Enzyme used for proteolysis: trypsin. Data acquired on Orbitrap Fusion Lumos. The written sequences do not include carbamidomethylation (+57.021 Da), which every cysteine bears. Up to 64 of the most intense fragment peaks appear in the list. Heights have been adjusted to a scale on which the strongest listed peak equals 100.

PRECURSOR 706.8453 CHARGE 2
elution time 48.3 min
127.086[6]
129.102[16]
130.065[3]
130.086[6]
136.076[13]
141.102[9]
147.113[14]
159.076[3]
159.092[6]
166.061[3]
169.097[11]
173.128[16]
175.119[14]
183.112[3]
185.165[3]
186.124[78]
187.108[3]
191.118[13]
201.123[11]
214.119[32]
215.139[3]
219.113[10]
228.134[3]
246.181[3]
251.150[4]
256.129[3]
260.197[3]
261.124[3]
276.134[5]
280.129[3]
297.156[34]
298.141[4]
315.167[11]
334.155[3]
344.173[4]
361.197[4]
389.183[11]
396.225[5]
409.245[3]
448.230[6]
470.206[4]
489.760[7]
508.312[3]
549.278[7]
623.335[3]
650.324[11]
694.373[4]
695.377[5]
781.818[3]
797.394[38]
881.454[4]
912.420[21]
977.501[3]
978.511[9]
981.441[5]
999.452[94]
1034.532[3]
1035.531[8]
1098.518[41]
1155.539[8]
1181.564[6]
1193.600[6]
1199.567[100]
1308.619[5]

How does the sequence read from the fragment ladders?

From precursor m/z 706.8453 and charge 2+, the neutral mass comes to 1411.676 Da.

y series | from C-terminus | start H2O + H+ (19.018):
y1 175.119: +156.101 = R
y2 361.197: +186.078 = W
y3 448.230: +87.033 = S
y4 549.278: +101.048 = T
y5 650.324: +101.046 = T
y6 797.394: +147.070 = F
y7 912.420: +115.026 = perhaps D
y8 999.452: +87.032 = S
y9 1098.518: +99.066 = V
y10 1199.567: +101.049 = T
Final y -> MH+: 213.12 = a gap that may be G + R, or N + V (this step gives no order)

From a start of one proton (1.007), the b ions read from the N-terminal end:
b2 214.119: +213.112 = a gap that may be G + R, or N + V (this step gives no order)
b3 315.167: +101.048 = T

Result: {213.112}TVS{115.026}FTTSWR, incomplete where a mass is shown.

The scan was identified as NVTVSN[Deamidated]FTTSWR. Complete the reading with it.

The gap of 213.112 is NV, calculated 213.111.
The gap of 115.026 is N[Deamidated], calculated 115.027.
Calculated mass 1411.673 Da; observed 1411.676 Da.

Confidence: confident, 99%
Interpreted peaks: 159.092 immonium W, 169.097 internal VS-H2O, 173.128 internal VT-CO, 175.119 y1, 183.112 internal VT-H2O, 186.124 a2, 187.108 internal VS, 201.123 internal VT, 214.119 b2, 297.156 b3-H2O, 298.141 b3-NH3, 315.167 b3, 344.173 y2-NH3, 361.197 y2, 396.225 b4-H2O, 448.230 y3, 549.278 y4, 650.324 y5, 797.394 y6, 912.420 y7, 981.441 y8-H2O, 999.452 y8, 1098.518 y9, 1181.564 y10-H2O, 1199.567 y10